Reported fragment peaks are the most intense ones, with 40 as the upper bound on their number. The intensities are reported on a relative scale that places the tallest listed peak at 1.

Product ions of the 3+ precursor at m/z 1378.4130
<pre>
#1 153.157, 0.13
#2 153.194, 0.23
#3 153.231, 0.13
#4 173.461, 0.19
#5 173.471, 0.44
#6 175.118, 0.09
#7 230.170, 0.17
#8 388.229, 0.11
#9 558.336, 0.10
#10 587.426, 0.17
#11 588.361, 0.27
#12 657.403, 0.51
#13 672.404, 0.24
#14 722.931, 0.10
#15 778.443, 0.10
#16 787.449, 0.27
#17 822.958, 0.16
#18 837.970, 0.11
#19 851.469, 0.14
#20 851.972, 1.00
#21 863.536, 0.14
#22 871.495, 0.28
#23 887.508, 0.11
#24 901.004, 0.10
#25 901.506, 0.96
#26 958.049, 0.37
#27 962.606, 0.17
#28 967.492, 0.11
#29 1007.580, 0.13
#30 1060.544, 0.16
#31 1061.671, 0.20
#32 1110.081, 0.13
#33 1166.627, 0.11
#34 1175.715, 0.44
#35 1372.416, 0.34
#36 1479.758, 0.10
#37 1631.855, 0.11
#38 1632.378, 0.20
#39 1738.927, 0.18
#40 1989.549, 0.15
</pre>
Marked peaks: 175.118: y1; 388.229: y4; 558.336: y6; 657.403: y7; 871.495: y9; 822.958: y14²⁺; 967.492: y16²⁺; 1060.544: y18²⁺; 1110.081: y19²⁺; 1166.627: y20²⁺; 1479.758: y26²⁺; 587.426: b1; 863.536: b3; 962.606: b4; 1061.671: b5; 1175.715: b6; 588.361: b6²⁺; 672.404: b8²⁺; 722.931: b9²⁺; 787.449: b10²⁺; 851.972: b11²⁺; 901.506: b12²⁺; 958.049: b13²⁺; 1007.580: b14²⁺; 1738.927: b25²⁺; 778.443: b10-H2O²⁺; 1372.416: precursor-H2O³⁺; 230.170: intact tag
Likeliest peptide: [+229.1629]-K[+229.1629]FEVVNPATEEVIVSVC[+57.0215]EATEK[+229.1629]DVDVAVAAAR (confident, 98%)
Molecular formula: C173[13C]12H305N42[15N]3O58S
Precursor mass error: -3.9 ppm
Explained intensity: 78%
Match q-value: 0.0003
Protein: aldehyde dehydrogenase (NAD(+)) (CTHT_0006570, G0RYG1)
Species: Chaetomium thermophilum
Order not fixed by the main ion series: F2-E3, P7-A8, S15-V16, C17-E18, A19-D23, V24-D25, A27-V28

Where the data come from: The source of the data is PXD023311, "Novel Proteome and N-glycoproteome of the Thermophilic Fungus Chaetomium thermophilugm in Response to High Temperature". The origin of the sample is Thermochaetoides thermophila. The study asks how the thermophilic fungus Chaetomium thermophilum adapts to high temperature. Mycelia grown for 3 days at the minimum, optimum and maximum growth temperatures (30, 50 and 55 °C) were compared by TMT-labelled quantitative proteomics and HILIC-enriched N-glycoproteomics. Recorded for this sample: strain: CGMCC 3.17990; material: mycelium; medium: CCM medium; time: 3 days growth; temperature: 30, 50 and 55 °C mixed in one TMT set; fraction: 17. The peptides result from digestion with trypsin. The instrument in this experiment was Q Exactive Plus; ions were fragmented by HCD.